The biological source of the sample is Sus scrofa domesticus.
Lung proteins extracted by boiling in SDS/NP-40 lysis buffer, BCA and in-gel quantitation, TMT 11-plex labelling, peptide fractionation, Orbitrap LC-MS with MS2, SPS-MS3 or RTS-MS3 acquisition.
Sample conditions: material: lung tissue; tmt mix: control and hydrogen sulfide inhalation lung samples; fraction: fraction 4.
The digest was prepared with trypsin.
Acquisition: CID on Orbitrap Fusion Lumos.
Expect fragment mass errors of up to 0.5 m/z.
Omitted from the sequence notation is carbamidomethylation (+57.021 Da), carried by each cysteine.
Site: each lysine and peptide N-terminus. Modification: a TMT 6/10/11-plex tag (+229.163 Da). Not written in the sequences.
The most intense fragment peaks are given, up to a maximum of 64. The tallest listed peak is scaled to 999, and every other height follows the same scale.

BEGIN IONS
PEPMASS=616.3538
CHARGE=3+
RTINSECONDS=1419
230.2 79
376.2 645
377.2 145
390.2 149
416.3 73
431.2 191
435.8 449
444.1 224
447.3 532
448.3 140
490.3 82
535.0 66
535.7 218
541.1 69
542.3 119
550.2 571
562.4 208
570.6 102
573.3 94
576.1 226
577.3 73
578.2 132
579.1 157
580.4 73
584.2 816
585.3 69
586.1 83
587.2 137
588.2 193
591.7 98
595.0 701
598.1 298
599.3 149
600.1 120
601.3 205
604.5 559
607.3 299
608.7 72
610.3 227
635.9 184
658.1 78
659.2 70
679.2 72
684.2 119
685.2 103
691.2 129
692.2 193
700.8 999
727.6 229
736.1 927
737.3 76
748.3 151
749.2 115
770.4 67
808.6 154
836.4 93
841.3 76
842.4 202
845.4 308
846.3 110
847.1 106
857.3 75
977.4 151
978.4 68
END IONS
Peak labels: y1 +K (376.2), y2 +A (447.3), y3 +D (562.4), y7 (977.4), y9^2 +PD (595.0), b4^2 (435.8), b6^2 +AE (535.7), b9^2 +SQD (700.8), b10^2 +A (736.1), a3 or b10-H2O^2 (727.6), precursor-H2O^3 (610.3), y1 isotope (377.2), y2 isotope (448.3), y7 isotope (978.4)
ID: KAPDAESQDAK (confidence 99%)
Mods: only the fixed ones; Theoretical neutral mass: 1846.0405 Da; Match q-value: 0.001; Observed mass: 1846.040 Da